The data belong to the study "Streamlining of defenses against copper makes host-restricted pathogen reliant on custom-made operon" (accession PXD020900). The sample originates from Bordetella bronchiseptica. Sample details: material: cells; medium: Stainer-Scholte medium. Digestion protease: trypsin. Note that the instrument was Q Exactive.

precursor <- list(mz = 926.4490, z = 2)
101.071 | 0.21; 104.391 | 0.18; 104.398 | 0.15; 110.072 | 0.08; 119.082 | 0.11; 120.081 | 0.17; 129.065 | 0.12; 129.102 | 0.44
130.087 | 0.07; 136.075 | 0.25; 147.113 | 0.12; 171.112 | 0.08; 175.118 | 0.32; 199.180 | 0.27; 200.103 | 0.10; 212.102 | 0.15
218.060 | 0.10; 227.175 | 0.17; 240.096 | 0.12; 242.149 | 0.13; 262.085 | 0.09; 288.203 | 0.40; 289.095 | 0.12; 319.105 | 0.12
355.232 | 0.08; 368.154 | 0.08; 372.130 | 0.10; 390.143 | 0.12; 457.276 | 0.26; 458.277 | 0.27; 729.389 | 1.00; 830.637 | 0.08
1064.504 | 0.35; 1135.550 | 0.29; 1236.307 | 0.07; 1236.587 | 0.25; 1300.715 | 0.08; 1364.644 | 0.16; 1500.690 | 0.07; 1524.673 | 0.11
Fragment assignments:
- y1 +R, 175.118
- y2 +L, 288.203
- y6, 729.389
- y9 +GYD, 1064.504
- y11 +TA, 1236.587
- y13 +GA, 1364.644
- y14 +C(+57.02), 1524.673
- b2 +LL, 227.175
- a2, 199.180
- internal-GA, 129.065
- internal-C(+57.02)G, 218.060
- internal-TC(+57.02), 262.085
- internal-C(+57.02)GA, 289.095
- internal-TC(+57.02)G, 319.105
- internal-TC(+57.02)GA, 390.143
- Q immonium, 101.071
- Y immonium, 136.075
Proposed sequence: LLTC(+57.02)GATAGYDPQTDLR (very high)
Share of listed intensity explained: 56%
Protein match: Chlorophyll synthesis pathway protein BchC (L490_0087, A0ABR4RK63)
Residues: 254-270
Residues the ladder does not order: G5-A6, T7-A8, G9-D11, P12-D15